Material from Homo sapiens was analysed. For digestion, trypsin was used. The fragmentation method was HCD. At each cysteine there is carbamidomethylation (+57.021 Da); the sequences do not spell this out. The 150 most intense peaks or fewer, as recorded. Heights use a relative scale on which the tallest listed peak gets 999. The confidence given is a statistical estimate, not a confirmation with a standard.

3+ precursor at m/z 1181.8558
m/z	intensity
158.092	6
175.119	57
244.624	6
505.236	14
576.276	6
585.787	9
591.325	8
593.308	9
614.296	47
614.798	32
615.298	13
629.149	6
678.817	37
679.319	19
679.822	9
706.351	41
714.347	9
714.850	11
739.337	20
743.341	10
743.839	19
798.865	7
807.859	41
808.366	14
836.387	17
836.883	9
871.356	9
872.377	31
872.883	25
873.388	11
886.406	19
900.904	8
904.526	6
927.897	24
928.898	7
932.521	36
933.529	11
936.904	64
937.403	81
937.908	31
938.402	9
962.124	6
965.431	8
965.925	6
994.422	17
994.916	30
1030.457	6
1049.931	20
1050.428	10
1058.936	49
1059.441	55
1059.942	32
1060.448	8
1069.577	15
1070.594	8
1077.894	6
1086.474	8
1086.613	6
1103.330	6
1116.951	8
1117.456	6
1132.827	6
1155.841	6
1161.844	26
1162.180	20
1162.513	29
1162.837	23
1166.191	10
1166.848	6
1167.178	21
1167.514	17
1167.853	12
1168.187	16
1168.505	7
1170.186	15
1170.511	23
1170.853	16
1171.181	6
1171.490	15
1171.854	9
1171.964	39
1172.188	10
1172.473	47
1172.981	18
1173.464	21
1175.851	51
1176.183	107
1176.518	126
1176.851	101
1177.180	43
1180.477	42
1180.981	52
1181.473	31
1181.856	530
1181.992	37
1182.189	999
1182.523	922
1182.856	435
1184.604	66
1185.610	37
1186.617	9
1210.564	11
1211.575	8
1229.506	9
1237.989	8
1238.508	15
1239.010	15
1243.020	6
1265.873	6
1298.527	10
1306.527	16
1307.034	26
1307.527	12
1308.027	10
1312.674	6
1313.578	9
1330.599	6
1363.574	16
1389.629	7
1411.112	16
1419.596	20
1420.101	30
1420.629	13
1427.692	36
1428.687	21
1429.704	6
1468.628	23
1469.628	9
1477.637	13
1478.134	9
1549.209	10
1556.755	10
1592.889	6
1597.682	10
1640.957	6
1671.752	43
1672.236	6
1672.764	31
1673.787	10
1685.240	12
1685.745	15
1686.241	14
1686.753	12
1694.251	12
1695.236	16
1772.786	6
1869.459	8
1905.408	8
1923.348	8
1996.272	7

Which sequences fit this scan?
- VTSFRDLIHDQDEDEEEEEGQRFYAGGSER, 99%

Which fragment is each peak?
| m/z | ion |
|---|---|
| 158.092 | y1-NH3 |
| 175.119 | y1 |
| 505.236 | y5 |
| 576.276 | y6 |
| 585.787 | y10++ |
| 591.325 | b5 |
| 614.296 | y11++ |
| 614.798 | y11++ M+1 |
| 615.298 | y11++ M+2 |
| 678.817 | y12++ |
| 679.319 | y12++ M+1 |
| 679.822 | y12++ M+2 |
| 706.351 | b6 |
| 714.347 | b12++ |
| 714.850 | b12++ M+1 |
| 739.337 | y7 |
| 743.341 | y13++ |
| 798.865 | y14-H2O++ |
| 807.859 | y14++ |
| 808.366 | y14++ M+1 |
| 836.387 | b14++ |
| 836.883 | b14++ M+1 |
| 872.377 | y15++ |
| 872.883 | y15++ M+1 |
| 873.388 | y15++ M+2 |
| 886.406 | y8 |
| 900.904 | b15++ |
| 904.526 | a8 |
| 927.897 | y16-H2O++ |
| 932.521 | b8 |
| 933.529 | b8 M+1 |
| 936.904 | y16++ |
| 937.403 | y16++ M+1 |
| 937.908 | y16++ M+2 |
| 938.402 | y16++ M+3 |
| 965.431 | b16++ |
| 965.925 | b16++ M+1 |
| 994.422 | y17++ |
| 994.916 | y17++ M+1 |
| 1049.931 | y18-H2O++ |
| 1050.428 | y18-H2O++ M+1 |
| 1058.936 | y18++ |
| 1059.441 | y18++ M+1 |
| 1059.942 | y18++ M+2 |
| 1060.448 | y18++ M+3 |
| 1069.577 | b9 |
| 1171.490 | y20-H2O++ |
| 1171.964 | y20-NH3++ |
| 1172.473 | y20-NH3++ M+1 |
| 1172.981 | y20-NH3++ M+2 |
| 1175.851 | prec-H2O+++ |
| 1176.183 | prec-H2O+++ M+1 |
| 1176.518 | prec-H2O+++ M+2 |
| 1176.851 | prec-H2O+++ M+3 |
| 1181.856 | prec+++ |
| 1182.189 | prec+++ M+1 |
| 1182.523 | prec+++ M+2 |
| 1182.856 | prec+++ M+3 |
| 1184.604 | b10 |
| 1185.610 | b10 M+1 |
| 1186.617 | b10 M+2 |
| 1210.564 | y11-NH3 |
| 1211.575 | y11-NH3 M+1 |
| 1237.989 | y21++ |
| 1243.020 | b21-NH3++ |
| 1306.527 | y22++ |
| 1307.034 | y22++ M+1 |
| 1307.527 | y22++ M+2 |
| 1308.027 | y22++ M+3 |
| 1312.674 | b11 |
| 1411.112 | y24-NH3++ |
| 1419.596 | y24++ |
| 1420.101 | y24++ M+1 |
| 1427.692 | b12 |
| 1428.687 | b12 M+1 |
| 1468.628 | y13-NH3 |
| 1469.628 | y13-NH3 M+1 |
| 1597.682 | y14-NH3 |
| 1671.752 | b14 |
| 1672.764 | b14 M+1 |
| 1685.240 | b29++ |
| 1685.745 | b29++ M+1 |
| 1686.241 | b29++ M+2 |
| 1686.753 | b29++ M+3 |

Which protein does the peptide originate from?
NSFL1 cofactor p47 (NSFL1C, Q9UNZ2), residues 72 to 101.

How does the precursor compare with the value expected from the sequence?
Theoretical m/z 1181.8559; mass error -0.1 ppm.